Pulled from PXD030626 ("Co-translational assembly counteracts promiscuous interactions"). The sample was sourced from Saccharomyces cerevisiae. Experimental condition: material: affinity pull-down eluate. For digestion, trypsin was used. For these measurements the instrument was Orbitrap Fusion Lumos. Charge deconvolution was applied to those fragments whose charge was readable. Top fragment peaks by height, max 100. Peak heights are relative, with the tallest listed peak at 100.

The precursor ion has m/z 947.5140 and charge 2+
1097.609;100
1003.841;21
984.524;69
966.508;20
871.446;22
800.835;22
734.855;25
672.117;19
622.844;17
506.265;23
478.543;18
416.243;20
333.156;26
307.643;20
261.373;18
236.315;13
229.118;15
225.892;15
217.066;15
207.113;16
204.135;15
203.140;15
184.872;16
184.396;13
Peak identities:
- 203.140: y_2 +AL
- 871.446: b_8
- 984.524: b_9 +I
- 1097.609: b_10 +L
- 966.508: b_9-H2O
- 333.156: FAN internal
Potential peptides:
  EPLTTTDLILFANVYAL (confidence 0.90)
PTMs: none; Elemental formula: C89H140N18O27; Monoisotopic mass: 1893.0135 Da; Precursor error: -0.0 ppm; Intensity explained: 44%; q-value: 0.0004; Protein match: Methionine--tRNA ligase, cytoplasmic (MES1, P00958); Location: 118-134; Taxon: Saccharomyces cerevisiae; Measured neutral mass: 1893.013 Da; Termini: one end was not made by the enzyme